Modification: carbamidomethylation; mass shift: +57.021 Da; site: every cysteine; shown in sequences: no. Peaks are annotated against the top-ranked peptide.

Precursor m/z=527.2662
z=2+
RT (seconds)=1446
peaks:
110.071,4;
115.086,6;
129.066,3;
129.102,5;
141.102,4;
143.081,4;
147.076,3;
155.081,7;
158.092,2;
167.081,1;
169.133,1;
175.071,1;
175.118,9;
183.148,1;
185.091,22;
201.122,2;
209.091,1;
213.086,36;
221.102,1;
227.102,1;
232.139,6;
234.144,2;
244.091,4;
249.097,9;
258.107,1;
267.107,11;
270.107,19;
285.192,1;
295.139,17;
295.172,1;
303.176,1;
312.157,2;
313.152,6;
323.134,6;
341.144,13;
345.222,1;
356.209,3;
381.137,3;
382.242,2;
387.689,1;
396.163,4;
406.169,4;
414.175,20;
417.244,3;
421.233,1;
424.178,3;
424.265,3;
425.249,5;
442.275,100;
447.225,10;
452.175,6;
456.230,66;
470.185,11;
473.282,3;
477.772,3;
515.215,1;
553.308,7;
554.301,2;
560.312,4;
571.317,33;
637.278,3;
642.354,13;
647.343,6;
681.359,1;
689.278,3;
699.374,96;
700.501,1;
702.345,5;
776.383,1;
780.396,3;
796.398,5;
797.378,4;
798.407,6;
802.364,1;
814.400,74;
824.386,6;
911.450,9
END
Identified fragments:
175.118  y1 +R
232.139  y2 +G
345.222  y3 +L
442.275  y4 +P
571.317  y5 +E
642.354  y6 +A
699.374  y7 +G
814.400  y8 +N[Deamidated]
911.450  y9 +P
456.230  y9²⁺
143.081  b2 +AA
158.092  y1-NH3
424.265  y4-H2O
425.249  y4-NH3
553.308  y5-H2O
681.359  y7-H2O
797.378  y8-NH3
447.225  y9-H2O²⁺
115.086  a2
129.066  int(GA)
185.091  int(PN[Deamidated]-CO)
209.091  int(EP-H2O)
213.086  int(PN[Deamidated])
227.102  int(EP)
244.091  int(N[Deamidated]GA)
258.107  int(GAE)
270.107  int(PN[Deamidated]G)
341.144  int(APN[Deamidated]G)
470.185  int(PN[Deamidated]GAE)
Assignment: AAPN[Deamidated]GAEPLGR, almost certain
Mass error: -6.9 ppm; Matched intensity: 75%; Cleavages seen: 9 of 10; Protein's organism: Homo sapiens; Neutral mass: 1052.518 Da; Order not shown by the fragments: none

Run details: In terms of species, the sample is from Homo sapiens. Fragmented using HCD.